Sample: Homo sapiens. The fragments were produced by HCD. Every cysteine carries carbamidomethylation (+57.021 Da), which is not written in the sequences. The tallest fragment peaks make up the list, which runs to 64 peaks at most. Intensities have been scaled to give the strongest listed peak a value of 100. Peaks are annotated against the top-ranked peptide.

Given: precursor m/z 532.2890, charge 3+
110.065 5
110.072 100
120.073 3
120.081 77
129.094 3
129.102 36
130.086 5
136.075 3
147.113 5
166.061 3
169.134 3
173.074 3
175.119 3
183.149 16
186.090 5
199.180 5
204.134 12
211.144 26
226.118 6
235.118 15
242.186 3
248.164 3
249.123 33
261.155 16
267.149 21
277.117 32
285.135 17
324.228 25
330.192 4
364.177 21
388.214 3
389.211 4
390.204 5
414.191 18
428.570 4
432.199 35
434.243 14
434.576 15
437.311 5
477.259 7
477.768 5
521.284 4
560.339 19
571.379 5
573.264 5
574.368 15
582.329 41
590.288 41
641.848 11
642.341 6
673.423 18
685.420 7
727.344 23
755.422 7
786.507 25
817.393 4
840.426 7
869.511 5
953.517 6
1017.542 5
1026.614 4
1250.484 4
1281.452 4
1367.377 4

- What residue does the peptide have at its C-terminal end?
  Lysine, symbol K.

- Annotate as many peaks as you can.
  * 147.113 = y1 +K
* 261.155 = y2 +N
* 389.211 = y3 +Q
* 590.288 = y6 +GSG
* 727.344 = y7 +H
* 364.177 = y7^2+
* 840.426 = y8 +I
* 953.517 = y9 +L
* 477.259 = y9^2+
* 582.329 = y11^2+ +PL
* 434.243 = y12^3+ +H
* 432.199 = b3 +FFH
* 642.341 = b5 +PL
* 755.422 = b6 +L
* 129.102 = y1-H2O
* 130.086 = y1-NH3
* 573.264 = y6-NH3
* 641.848 = y12-H2O^2+
* 414.191 = b3-H2O
* 267.149 = a2
* 183.149 = internal PL-CO
* 211.144 = internal PL
* 235.118 = internal HP
* 285.135 = internal FH
* 324.228 = internal PLL
* 437.311 = internal PLLI
* 574.368 = internal PLLIH
* 110.072 = immonium H
* 120.081 = immonium F
* 434.576 = y12^3+ 13C

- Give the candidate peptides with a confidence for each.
  1. FFHPLLIHGSGQNK - confident